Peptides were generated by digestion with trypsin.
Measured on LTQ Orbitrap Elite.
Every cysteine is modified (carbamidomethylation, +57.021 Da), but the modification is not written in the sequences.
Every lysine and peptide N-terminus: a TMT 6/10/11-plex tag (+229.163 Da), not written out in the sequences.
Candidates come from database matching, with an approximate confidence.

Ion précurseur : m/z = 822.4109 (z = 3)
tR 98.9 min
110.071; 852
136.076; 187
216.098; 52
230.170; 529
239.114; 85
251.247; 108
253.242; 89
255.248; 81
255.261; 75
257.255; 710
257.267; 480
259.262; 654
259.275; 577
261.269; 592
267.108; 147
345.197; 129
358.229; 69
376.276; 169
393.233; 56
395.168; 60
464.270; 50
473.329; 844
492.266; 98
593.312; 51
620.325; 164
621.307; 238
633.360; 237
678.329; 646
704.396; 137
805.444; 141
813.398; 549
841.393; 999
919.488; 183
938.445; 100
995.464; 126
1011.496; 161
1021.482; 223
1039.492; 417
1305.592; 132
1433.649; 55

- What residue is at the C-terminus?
  That is lysine (K).

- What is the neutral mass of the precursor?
  From (m/z − 1.00728) × 3 we get 2464.211 Da.

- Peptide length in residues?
  17 amino acid residues.

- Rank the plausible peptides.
  - DFEGYPTHEQINTACPK (confidence 99%)

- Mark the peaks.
  immonium H (110.071), immonium Y (136.076), internal-NT (216.098), whole tag (230.170), internal-TH (239.114), internal-HE (267.108), b1 (345.197), y1 (376.276), internal-HEQ (395.168), a2 (464.270), y2 (473.329), b2 (492.266), a3 (593.312), b3 (621.307), y3 (633.360), b4 (678.329), y4 (704.396), y5 (805.444), a5 (813.398), b5 (841.393), y6 (919.488), b6 (938.445), a7 (1011.496), b7-H2O (1021.482), b7 (1039.492), b9 (1305.592), b10 (1433.649)

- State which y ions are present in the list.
  y1, y2, y3, y4, y5 and y6.

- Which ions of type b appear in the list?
  b1, b2, b3, b4, b5, b6, b7, b9 and b10.